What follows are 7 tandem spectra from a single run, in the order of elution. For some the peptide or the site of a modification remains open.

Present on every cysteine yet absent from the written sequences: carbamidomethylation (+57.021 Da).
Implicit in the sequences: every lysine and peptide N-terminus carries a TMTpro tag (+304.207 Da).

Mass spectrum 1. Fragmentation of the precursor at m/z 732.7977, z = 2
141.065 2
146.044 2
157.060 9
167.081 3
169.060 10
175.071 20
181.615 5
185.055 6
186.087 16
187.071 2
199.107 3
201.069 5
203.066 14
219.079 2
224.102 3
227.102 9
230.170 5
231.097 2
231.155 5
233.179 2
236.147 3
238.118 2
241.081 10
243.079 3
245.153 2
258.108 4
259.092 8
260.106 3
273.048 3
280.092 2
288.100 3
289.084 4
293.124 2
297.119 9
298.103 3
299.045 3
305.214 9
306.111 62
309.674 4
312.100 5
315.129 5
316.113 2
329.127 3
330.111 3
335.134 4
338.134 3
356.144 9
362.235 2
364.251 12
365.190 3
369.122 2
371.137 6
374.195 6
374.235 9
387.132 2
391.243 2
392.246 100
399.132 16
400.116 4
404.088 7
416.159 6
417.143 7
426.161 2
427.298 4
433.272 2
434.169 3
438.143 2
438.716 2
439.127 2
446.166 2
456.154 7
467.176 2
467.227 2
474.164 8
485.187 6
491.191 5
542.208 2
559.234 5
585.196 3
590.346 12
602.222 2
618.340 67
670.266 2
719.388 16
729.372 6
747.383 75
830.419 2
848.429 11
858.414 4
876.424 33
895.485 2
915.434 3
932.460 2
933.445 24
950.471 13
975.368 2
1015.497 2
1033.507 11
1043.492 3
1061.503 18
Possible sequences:
* SPEEEGQMS[+79.9663]S	85%
* SPEEEGQMSS[+79.9663]	10%
Elemental formula: C49[13C]7H91N12[15N]2O27PS
Calculated mass: 1463.5812 Da
Stretches of unproven order: P2-E3, S9-S10
What each peak is for the first candidate:
169.060 int. EG-H2O
175.071 y(2)-H3PO4
186.087 int. GQ
187.071 int. EG
199.107 int. PE-CO
227.102 int. PE
231.097 int. EE-CO
241.081 int. EE-H2O
259.092 int. EE
260.106 int. QM
273.048 y(2)
297.119 int. EGQ-H2O
298.103 int. EEG-H2O
299.045 int. MS[+79.9663]
305.214 whole tag
306.111 y(3)-H3PO4
315.129 int. EGQ
316.113 int. EEG
338.134 int. PEE-H2O
356.144 int. PEE
364.251 a(1)
392.246 b(1)
404.088 y(3)
434.169 y(4)-H3PO4
446.166 int. EGQM
485.187 int. PEEE
491.191 y(5)-H3PO4
542.208 int. PEEEG
590.346 a(3)
618.340 b(3)
670.266 int. PEEEGQ
719.388 a(4)
729.372 b(4)-H2O
747.383 b(4)
848.429 a(5)
858.414 b(5)-H2O
876.424 b(5)
915.434 b(6)-H2O
933.445 b(6)
975.368 y(9)-H3PO4
1033.507 a(7)
1043.492 b(7)-H2O
1061.503 b(7)

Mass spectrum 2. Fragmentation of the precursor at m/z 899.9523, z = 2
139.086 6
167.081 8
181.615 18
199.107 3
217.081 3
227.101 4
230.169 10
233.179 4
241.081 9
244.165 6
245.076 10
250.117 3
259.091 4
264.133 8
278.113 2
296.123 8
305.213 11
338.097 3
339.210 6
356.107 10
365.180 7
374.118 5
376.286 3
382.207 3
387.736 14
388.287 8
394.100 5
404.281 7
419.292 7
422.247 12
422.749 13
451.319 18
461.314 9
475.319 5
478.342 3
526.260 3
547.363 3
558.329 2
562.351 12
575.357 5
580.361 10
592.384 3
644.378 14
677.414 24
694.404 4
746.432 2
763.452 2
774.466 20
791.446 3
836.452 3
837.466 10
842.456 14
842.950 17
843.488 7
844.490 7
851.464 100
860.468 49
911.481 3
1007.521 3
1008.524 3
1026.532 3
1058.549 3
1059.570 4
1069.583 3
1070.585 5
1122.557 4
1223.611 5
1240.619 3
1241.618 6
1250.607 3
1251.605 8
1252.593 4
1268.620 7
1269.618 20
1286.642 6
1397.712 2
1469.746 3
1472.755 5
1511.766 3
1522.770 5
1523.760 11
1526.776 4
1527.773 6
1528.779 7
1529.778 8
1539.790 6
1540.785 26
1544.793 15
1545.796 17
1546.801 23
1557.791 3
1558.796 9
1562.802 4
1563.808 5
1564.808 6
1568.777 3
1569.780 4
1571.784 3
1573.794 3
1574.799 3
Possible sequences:
* RNS[+79.9663]FSENEK	70%
* RNSFS[+79.9663]ENEK	20%
What each peak is for the first candidate:
305.213 whole tag
451.319 y(1)
461.314 b(1)
547.363 a(2)
558.329 b(2)-NH3
562.351 y(2)-H2O
575.357 b(2)
580.361 y(2)
644.378 b(3)-H3PO4
694.404 y(3)
791.446 b(4)-H3PO4
1007.521 b(6)-H3PO4
1008.524 b(6)-H3PO4 iso1
1240.619 y(8)-H3PO4
1250.607 b(8)-H3PO4

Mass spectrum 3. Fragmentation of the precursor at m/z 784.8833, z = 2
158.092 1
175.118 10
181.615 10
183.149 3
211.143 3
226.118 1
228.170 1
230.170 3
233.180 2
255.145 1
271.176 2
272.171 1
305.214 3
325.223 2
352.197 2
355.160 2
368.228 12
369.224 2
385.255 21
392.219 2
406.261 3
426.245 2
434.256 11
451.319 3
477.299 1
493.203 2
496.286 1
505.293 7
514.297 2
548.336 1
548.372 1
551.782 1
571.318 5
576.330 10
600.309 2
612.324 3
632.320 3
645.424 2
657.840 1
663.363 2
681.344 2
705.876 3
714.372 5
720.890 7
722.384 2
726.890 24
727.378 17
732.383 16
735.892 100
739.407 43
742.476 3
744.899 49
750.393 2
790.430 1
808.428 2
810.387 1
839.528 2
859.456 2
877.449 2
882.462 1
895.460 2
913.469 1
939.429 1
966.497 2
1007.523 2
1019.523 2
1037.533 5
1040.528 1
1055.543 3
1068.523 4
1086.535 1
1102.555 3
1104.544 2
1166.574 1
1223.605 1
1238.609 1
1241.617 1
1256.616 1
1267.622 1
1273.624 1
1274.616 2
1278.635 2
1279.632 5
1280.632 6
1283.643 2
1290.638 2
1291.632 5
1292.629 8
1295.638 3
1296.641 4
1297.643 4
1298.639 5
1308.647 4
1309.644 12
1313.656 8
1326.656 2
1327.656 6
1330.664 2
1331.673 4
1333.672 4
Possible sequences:
* EAASS[+79.9663]PAGEPLR	99%
Elemental formula: C57[13C]7H107N16[15N]2O25P
Calculated mass: 1567.7568 Da
Stretches of unproven order: P6-A7, P10-L11
What each peak is:
158.092 y(1)-NH3
175.118 y(1)
183.149 int. PL-CO
211.143 int. PL
226.118 int. PAG
271.176 y(2)-NH3
305.214 whole tag
355.160 int. PAGE
368.228 y(3)-NH3
385.255 y(3)
406.261 a(1)
434.256 b(1)
477.299 a(2)
496.286 y(4)-H2O
505.293 b(2)
514.297 y(4)
548.336 a(3)
571.318 y(5)
576.330 b(3)
663.363 b(4)
722.384 y(7)-NH3
732.383 b(5)-H3PO4
735.892 precursor-H3PO4++
739.407 y(7)
808.428 y(8)-H3PO4
895.460 y(9)-H3PO4
966.497 y(10)-H3PO4
1037.533 y(11)-H3PO4
1086.535 b(9)-H3PO4

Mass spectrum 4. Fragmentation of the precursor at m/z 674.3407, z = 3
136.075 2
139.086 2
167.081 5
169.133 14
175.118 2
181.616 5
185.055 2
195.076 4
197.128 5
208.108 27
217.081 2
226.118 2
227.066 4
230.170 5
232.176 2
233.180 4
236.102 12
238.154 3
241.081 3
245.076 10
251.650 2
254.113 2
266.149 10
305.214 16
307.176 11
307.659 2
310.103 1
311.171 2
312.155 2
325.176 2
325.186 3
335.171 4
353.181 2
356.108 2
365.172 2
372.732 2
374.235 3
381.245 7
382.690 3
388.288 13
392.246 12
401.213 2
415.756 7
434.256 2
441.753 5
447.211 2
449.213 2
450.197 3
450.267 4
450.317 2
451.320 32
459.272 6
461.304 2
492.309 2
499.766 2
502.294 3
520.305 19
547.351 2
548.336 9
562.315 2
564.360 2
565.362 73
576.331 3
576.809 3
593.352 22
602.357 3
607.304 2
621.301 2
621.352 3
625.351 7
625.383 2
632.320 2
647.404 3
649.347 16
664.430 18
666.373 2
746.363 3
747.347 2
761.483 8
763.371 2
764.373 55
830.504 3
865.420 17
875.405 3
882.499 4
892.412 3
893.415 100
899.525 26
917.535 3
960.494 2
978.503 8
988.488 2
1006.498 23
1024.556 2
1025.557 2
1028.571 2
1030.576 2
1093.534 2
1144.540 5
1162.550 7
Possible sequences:
* SQEDEISS[+79.9663]PVNK	99%
Elemental formula: C70[13C]14H140N17[15N]4O33P
Calculated mass: 2020.0011 Da
Stretches of unproven order: none
What each peak is:
169.133 int. PV-CO
197.128 int. PV
217.081 int. ED-CO
227.066 int. ED-H2O
245.076 int. ED
305.214 whole tag
311.171 int. PVN
372.732 y(4)-NH3++
381.245 y(4)++
392.246 b(1)
415.756 y(5)-H3PO4++
451.320 y(1)
459.272 y(6)-H3PO4++
492.309 a(2)
502.294 b(2)-H2O
520.305 b(2)
547.351 y(2)-H2O
548.336 y(2)-NH3
565.362 y(2)
621.352 a(3)
632.320 b(3)-NH3
647.404 y(3)-NH3
649.347 b(3)
664.430 y(3)
746.363 b(4)-H2O
747.347 b(4)-NH3
761.483 y(4)
764.373 b(4)
830.504 y(5)-H3PO4
865.420 a(5)
875.405 b(5)-H2O
893.415 b(5)
917.535 y(6)-H3PO4
978.503 a(6)
988.488 b(6)-H2O
1006.498 b(6)
1093.534 b(7)
1162.550 b(8)-H3PO4

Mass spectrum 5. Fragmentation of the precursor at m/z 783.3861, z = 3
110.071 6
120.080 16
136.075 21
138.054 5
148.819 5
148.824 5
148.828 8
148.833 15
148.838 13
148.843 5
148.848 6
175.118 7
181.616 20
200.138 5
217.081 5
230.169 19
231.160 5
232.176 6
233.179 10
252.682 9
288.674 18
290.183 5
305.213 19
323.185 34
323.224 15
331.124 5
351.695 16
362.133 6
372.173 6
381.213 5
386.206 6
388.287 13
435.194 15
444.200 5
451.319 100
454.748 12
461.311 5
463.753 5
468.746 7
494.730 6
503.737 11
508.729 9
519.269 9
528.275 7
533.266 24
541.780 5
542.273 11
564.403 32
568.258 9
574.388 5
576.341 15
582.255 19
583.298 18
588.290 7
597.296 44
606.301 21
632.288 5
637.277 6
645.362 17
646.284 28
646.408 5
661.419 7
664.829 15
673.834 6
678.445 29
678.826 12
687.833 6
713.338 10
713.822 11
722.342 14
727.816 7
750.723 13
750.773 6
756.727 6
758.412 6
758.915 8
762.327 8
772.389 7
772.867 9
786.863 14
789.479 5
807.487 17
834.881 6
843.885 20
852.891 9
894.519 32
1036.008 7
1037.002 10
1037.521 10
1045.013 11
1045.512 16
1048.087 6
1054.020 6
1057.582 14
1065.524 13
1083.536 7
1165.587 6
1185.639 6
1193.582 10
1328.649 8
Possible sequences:
* RDS[+79.9663]GSFEQYSENIK	99%
Elemental formula: C86[13C]14H157N22[15N]4O36P
Calculated mass: 2347.1343 Da
Stretches of unproven order: G4-S5, F6-E7
What each peak is:
120.080 Imm-F
136.075 Imm-Y
217.081 int. SE
231.160 b(1)++
288.674 b(2)++
305.213 whole tag
323.185 b(3)-H3PO4++
331.124 int. SEN
351.695 b(4)-H3PO4++
372.173 b(3)++
435.194 b(5)-H2O++
444.200 b(5)++
451.319 y(1)
461.311 b(1)
468.746 b(6)-H3PO4++
508.729 b(6)-H2O++
533.266 b(7)-H3PO4++
564.403 y(2)
576.341 b(2)
582.255 b(7)++
597.296 b(8)-H3PO4++
637.277 b(8)-H2O++
645.362 b(3)-H3PO4
646.284 b(8)++
661.419 y(3)-NH3
678.445 y(3)
678.826 b(9)-H3PO4++
722.342 b(10)-H3PO4++
727.816 b(9)++
750.723 precursor-H3PO4+++
762.327 b(10)-H2O++
786.863 b(11)-H3PO4++
789.479 y(4)-H2O
807.487 y(4)
843.885 b(12)-H3PO4++
894.519 y(5)
1057.582 y(6)
1065.524 b(7)-H3PO4
1185.639 y(7)
1193.582 b(8)-H3PO4

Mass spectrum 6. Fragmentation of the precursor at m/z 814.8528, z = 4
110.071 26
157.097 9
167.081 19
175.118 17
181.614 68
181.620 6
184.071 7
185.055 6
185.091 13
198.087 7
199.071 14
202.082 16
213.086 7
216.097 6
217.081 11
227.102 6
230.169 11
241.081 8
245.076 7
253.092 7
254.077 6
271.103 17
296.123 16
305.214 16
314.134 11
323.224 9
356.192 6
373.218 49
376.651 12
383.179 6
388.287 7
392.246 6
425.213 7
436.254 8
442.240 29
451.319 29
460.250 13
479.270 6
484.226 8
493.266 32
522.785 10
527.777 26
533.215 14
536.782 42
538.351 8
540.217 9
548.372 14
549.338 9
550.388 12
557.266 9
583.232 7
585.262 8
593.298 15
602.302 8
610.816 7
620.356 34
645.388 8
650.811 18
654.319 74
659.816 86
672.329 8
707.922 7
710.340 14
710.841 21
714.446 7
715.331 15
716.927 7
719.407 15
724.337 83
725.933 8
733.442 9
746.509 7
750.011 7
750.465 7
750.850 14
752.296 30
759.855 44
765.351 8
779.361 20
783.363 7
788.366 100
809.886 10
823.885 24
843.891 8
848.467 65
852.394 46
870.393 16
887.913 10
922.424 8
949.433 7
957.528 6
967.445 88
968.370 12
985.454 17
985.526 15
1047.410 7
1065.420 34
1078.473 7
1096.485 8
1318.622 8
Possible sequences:
* SLDLDHSMDEAGAGASNSEPSEPDS[+79.9663]PTR	99%
Elemental formula: C122[13C]7H204N35[15N]2O57PS
Calculated mass: 3255.3836 Da
Stretches of unproven order: L2-D3, S16-E19, S21-E22, P23-D24, P26-T27
What each peak is:
110.071 Imm-H
157.097 int. PS-CO
167.081 int. PS-H2O
175.118 y(1)
184.071 int. SN-H2O
185.091 int. PS
198.087 int. GAS-H2O
199.071 int. SE-H2O
202.082 int. SN
213.086 int. PD
216.097 int. GAS
217.081 int. SE
227.102 int. EP
245.076 int. DE
253.092 int. DH
296.123 int. SEP-H2O
305.214 whole tag
314.134 int. SEP
356.192 y(3)-NH3
373.218 y(3)
376.651 y(6)++
392.246 b(1)
442.240 y(4)-H3PO4
484.226 y(9)-H3PO4++
493.266 b(6)++
527.777 b(7)-H2O++
533.215 y(9)++
536.782 b(7)++
540.217 y(4)
557.266 y(5)-H3PO4
593.298 b(8)-H2O++
602.302 b(8)++
620.356 b(3)
650.811 b(9)-H2O++
654.319 y(6)-H3PO4
659.816 b(9)++
715.331 b(10)-H2O++
724.337 b(10)++
733.442 b(4)
750.850 b(11)-H2O++
752.296 y(6)
759.855 b(11)++
779.361 b(12)-H2O++
783.363 y(7)-H3PO4
788.366 b(12)++
823.885 b(13)++
848.467 b(5)
852.394 b(14)++
870.393 y(8)-H3PO4
887.913 b(15)++
922.424 b(16)-H2O++
957.528 a(6)
967.445 y(9)-H3PO4
968.370 y(8)
985.526 b(6)
1047.410 y(9)-H2O
1065.420 y(9)
1096.485 b(19)++
1318.622 b(9)

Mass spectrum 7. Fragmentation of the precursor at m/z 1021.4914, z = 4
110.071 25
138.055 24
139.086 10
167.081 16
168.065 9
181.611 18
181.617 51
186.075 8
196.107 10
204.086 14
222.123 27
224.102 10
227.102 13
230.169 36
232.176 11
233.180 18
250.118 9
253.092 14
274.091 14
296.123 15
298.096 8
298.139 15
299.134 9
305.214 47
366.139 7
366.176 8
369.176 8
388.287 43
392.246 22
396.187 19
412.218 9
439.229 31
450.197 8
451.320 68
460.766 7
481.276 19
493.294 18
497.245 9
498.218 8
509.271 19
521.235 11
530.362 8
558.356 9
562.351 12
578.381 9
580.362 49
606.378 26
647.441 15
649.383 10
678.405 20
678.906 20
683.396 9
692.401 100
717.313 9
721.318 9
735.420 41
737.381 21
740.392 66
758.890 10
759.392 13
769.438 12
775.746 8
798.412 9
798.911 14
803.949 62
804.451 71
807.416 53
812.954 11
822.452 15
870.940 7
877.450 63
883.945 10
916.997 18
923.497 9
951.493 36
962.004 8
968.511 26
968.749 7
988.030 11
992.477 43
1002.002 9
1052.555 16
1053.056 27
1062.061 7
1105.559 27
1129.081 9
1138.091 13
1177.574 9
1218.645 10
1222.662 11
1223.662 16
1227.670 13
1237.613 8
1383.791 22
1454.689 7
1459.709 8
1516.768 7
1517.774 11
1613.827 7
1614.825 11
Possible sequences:
* STLESEKPGS[+79.9663]PEAAETS[+79.9663]PPSNIIDHCEK	90%
* STLESEKPGS[+79.9663]PEAAET[+79.9663]SPPSNIIDHCEK	10%
Elemental formula: C149[13C]21H277N37[15N]6O65P2S
Calculated mass: 4081.9414 Da
Stretches of unproven order: P8-G9, S10-S17, P19-N21
What each peak is for the first candidate:
110.071 Imm-H
227.102 int. PE
253.092 int. DH
298.096 int. HC
298.139 int. PEA
299.134 int. PSN
305.214 whole tag
366.176 int. IDH
369.176 int. PEAA
392.246 b(1)
396.187 int. PPSN
412.218 int. PSNI
439.229 y(4)++
451.320 y(1)
493.294 b(2)
498.218 int. PEAAE
509.271 int. PPSNI
530.362 int. KP
562.351 y(2)-H2O
578.381 a(3)
580.362 y(2)
606.378 b(3)
649.383 int. SEK
683.396 b(7)-H2O++
692.401 b(7)++
735.420 b(4)
740.392 y(3)
758.890 y(10)++
759.392 y(10)++ iso1
769.438 b(9)++
798.412 y(11)-H2O++
798.911 y(11)-H2O++ iso1
803.949 b(10)-H3PO4++
804.451 b(10)-H3PO4++ iso1
807.416 y(11)++
822.452 b(5)
877.450 y(4)
916.997 b(12)-H3PO4++
923.497 a(6)
951.493 b(6)
988.030 b(14)-H3PO4++
992.477 y(5)
1052.555 b(15)-H3PO4++
1053.056 b(15)-H3PO4++ iso1
1105.559 y(6)
1218.645 y(7)
1383.791 b(7)
1516.768 y(10)
1517.774 y(10) iso1
1613.827 y(11)
1614.825 y(11) iso1

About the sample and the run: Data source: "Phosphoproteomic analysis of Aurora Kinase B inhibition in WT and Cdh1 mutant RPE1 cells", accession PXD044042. Organism of origin: Homo sapiens. Experimental condition: strain: RPE1; material: cells; tmt mix: wild type and Cdh1 mutant, barasertib and untreated. The protease here was trypsin. Spectra from Orbitrap Eclipse, fragmentation method HCD.